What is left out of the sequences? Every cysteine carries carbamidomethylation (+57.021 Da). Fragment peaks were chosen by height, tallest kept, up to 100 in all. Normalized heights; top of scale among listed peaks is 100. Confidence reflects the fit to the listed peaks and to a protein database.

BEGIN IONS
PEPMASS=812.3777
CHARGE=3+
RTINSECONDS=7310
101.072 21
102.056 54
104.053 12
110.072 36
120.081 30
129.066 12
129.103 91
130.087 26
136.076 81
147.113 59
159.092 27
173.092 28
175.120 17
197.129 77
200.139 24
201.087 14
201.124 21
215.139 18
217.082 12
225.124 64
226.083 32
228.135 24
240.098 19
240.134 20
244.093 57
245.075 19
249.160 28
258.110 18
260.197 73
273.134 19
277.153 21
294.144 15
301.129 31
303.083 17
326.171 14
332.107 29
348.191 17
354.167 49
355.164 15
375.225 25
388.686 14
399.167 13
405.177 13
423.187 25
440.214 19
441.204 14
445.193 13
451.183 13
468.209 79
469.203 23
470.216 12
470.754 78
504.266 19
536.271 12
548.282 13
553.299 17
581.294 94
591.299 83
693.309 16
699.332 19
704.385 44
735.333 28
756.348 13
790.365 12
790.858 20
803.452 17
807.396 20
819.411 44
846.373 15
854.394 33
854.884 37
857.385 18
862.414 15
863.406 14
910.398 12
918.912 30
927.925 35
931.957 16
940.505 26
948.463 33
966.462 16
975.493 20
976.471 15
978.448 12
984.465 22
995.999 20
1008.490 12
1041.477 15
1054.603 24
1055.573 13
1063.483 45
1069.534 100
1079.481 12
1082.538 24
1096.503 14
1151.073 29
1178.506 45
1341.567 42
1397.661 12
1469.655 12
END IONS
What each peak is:
581.294  b5
129.103  y1-18
591.299  y5
136.076  Imm-Y
468.209  b4
197.129  a2
260.197  y2
225.124  b2
147.113  y1
244.093  EN internal
102.056  Imm-E
354.167  b3
1063.483  y9
1178.506  y10
819.411  y7
704.385  y6
1341.567  y11
854.884  y14-17^2
927.925  y15^2
854.394  y14-18^2
948.463  y8
226.083  EN-18 internal
918.912  y15-18^2
332.107  SED internal
735.333  y12^2
130.087  y1-17
375.225  y3
228.135  NL internal
200.139  NL-28 internal
984.465  y16^2
101.072  Imm-Q
201.124  IS internal
790.858  y13-17^2
245.075  DE internal
240.098  EQ-18 internal
504.266  y4
440.214  a4
258.110  EQ internal
553.299  a5
966.462  b8
693.309  b6-17
1041.477  y17^2
326.171  a3
863.406  y14^2
548.282  QQKY internal
451.183  b4-17
445.193  EDIS internal
790.365  y13-18^2
217.082  SE internal
1469.655  y12
Sequence: (pyro)-QLENLEQQKYDDEDISEDIK
Confidence: 99%
Mods: cyclisation to pyroglutamate on the N-terminus
Formula: C103H159N25O43
Calculated monoisotopic mass: 2434.1024 Da
Bonds covered: 17 of 19
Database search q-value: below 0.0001
Organism: Homo sapiens
Residues the ladder does not order: Q1-L2

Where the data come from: Material from Homo sapiens was analysed. Experimental condition: material: brain tissue; clinical group: idiopathic Parkinson's disease. Protease used: trypsin. How were the spectra acquired? On Q Exactive HF, using HCD.